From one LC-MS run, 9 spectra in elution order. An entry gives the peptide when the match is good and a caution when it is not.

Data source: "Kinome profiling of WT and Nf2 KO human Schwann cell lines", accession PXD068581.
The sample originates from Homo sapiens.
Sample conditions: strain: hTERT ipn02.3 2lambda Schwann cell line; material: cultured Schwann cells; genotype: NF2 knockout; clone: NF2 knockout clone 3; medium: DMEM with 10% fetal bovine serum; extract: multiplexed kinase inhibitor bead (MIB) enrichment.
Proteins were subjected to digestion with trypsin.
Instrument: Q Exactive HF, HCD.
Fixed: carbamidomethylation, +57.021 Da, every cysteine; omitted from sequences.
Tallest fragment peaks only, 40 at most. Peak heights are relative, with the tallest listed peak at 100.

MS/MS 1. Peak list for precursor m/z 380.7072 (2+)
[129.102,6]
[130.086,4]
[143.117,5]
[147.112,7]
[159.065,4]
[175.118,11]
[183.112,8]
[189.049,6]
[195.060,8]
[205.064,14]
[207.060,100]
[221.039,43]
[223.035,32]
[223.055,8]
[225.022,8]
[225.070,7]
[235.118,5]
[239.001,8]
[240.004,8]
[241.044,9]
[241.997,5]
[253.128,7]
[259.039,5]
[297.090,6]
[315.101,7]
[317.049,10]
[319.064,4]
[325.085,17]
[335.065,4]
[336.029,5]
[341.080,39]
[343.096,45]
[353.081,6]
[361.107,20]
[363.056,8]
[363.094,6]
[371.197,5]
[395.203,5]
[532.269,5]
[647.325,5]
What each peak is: y2 +PH 253.128 | y6 647.325 | y2-18 235.118 | a2 143.117
Best hit: LGSLHPH
Confidence: 0.35
Competing matches: none found

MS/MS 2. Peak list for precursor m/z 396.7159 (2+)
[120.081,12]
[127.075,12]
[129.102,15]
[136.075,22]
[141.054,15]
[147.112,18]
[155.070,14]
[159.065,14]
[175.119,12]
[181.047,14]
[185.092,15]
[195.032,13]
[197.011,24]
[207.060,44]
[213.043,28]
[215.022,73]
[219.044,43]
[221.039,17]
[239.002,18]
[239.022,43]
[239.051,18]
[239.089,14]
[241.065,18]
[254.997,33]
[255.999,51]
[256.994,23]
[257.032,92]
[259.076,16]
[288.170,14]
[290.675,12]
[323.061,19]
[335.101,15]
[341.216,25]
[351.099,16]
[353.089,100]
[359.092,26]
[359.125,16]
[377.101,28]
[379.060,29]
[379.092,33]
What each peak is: y1 +K 147.112 | y3 +PP 341.216 | y6^2 +PAA 290.675 | y1-18 129.102 | a2 185.092
Best hit: PDPAAPPK
Confidence: 0.30
Competing matches: none found

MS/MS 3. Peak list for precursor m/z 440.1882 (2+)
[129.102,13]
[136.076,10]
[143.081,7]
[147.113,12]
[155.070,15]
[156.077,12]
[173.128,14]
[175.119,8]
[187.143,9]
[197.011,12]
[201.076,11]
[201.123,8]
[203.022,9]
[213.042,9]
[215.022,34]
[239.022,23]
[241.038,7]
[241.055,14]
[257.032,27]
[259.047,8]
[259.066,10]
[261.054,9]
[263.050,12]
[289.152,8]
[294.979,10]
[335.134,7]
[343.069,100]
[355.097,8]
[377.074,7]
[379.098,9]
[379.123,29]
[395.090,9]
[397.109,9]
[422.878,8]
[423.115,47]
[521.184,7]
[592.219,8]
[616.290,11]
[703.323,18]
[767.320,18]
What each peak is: y1 +H 156.077 | y4 +SMM[Oxidation] 521.184 | y5 +A 592.219
Best hit: STVASMM[Oxidation]H
Confidence: 0.35
Competing matches: STVASM[Oxidation]MH, 0.30

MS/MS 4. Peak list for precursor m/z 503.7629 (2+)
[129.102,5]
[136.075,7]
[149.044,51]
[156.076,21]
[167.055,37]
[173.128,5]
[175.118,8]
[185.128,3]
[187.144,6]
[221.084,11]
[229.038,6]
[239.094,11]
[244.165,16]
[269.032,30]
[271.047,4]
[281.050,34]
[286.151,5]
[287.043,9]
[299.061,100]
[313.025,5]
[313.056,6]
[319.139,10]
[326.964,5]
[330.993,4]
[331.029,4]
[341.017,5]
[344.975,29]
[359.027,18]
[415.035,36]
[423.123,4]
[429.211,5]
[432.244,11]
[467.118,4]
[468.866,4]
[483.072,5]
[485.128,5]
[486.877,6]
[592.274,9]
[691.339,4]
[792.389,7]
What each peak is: y4 432.244 | y5 +C 592.274 | y6 +V 691.339 | y7 +T 792.389 | y1-18 129.102 | a2 187.144
Best hit: LTTVCPTSK
Confidence: 0.80
Competing matches: none found

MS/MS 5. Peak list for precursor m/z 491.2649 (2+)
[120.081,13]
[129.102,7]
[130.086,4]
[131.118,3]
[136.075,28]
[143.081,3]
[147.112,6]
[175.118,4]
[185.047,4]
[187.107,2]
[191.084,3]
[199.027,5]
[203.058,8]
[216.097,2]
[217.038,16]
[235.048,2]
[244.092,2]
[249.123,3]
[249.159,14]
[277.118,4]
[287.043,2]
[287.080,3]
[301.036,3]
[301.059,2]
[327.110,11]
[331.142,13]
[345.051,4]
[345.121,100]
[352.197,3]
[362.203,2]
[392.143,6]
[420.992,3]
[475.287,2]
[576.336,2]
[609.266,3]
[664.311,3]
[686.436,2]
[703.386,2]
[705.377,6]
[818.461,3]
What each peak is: y1 +K 147.112 | y3 +NT 362.203 | y4 +L 475.287 | y5 +T 576.336 | y6 +E 705.377 | y7 +L 818.461 | y1-18 129.102 | y1-17 130.086 | a2 249.159 | imm(Y) 136.075
Best hit: YLETLNTK
Confidence: 0.95
Competing matches: none found
Modifications: none
Error: -2.7 ppm
Bonds covered: 6 of 7

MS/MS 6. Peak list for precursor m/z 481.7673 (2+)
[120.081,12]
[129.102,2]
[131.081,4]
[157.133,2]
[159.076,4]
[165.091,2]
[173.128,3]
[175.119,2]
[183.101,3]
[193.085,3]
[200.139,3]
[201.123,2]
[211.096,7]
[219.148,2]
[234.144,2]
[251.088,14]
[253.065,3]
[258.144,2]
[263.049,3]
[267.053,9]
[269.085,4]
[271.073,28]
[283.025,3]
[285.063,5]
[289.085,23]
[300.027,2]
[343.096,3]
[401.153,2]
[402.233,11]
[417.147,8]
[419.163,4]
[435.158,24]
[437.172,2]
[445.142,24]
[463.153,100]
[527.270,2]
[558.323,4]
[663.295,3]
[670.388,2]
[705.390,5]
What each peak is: y2 +SK 234.144 | y4 +PA 402.233 | y6 +GV 558.323 | y7 +F 705.390 | b2 +SA 159.076 | b3 +V 258.144 | y1-18 129.102 | a2 131.081 | imm(F) 120.081
Best hit: SAVFGVPASK
Confidence: 0.85
Competing matches: none found
Modifications: none
Error: -3.4 ppm
Bonds covered: 5 of 9

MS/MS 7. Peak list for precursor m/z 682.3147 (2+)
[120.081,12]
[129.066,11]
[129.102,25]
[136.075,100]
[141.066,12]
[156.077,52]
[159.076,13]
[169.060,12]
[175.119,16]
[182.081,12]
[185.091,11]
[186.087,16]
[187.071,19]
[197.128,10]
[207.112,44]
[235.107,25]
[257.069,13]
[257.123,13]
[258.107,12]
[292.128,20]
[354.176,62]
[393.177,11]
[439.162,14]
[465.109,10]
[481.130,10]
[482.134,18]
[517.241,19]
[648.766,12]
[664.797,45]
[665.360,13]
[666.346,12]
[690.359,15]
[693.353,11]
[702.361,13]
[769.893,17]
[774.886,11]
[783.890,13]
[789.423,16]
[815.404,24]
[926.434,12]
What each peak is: y1 +H 156.077 | y2 +T 257.123 | y3 +P 354.176 | y4 +Y 517.241 | y7 +GLQ 815.404 | b2 +YA 235.107 | b3 +G 292.128 | y8-17 926.434 | a2 207.112 | internal-AG 129.066 | internal-GE-28 159.076 | internal-GE-18 169.060 | internal-QG 186.087 | internal-GE 187.071 | internal-EQ 258.107 | imm(Y) 136.075
Best hit: YAGEQGLQYPTH
Confidence: 0.99
Competing matches: none found
Modifications: none
Error: -4.1 ppm
Bonds covered: 7 of 11

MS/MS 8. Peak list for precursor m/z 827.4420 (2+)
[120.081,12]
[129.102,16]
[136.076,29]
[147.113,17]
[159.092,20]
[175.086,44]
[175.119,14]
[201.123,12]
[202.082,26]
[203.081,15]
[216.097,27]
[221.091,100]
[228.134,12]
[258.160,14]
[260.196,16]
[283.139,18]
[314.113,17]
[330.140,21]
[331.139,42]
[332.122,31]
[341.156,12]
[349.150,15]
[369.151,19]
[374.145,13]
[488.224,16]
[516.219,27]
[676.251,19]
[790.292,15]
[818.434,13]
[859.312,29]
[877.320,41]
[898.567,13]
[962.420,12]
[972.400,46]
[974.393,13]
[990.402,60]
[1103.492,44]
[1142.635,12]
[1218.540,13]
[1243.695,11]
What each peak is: y1 +K 147.113 | y2 +I 260.196 | y8 898.567 | y10 +DE 1142.635 | y11 +T 1243.695 | b3 +QGP 283.139 | y1-18 129.102 | parent-18^2 818.434
Best hit: QGPQTDEGVQLQIIK
Confidence: 0.90
Competing matches: none found
Modifications: none
Error: -2.4 ppm
Bonds covered: 6 of 14

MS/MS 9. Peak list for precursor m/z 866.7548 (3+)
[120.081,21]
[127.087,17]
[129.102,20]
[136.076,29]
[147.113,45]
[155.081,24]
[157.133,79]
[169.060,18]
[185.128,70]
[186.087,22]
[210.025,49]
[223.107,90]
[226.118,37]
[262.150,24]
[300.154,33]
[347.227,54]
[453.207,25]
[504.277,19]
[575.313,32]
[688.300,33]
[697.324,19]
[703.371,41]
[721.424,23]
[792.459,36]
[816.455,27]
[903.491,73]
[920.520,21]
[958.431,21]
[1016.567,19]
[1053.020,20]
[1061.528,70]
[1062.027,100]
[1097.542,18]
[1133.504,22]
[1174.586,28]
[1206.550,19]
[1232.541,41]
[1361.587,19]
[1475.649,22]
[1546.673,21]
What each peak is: y2 +SR 262.150 | y4 +LE 504.277 | y5 +A 575.313 | y6 +Q 703.371 | y7 +L 816.455 | y8 +S 903.491 | y9 +L 1016.567 | y20^2 1061.528 | y20-17^2 1053.020 | a2 223.107 | internal-GAG 186.087 | internal-GPA 226.118 | imm(Y) 136.076 | y20^2 isotope 1062.027
Best hit: SYGPAPGAGHVQEESNLSLQALESR picked at isotope +1
Confidence: 0.50
Competing matches: SYGPAPGAGHVQ[Deamidated]EESNLSLQALESR, 0.20; SYGPAPGAGHVQEESN[Deamidated]LSLQALESR, 0.15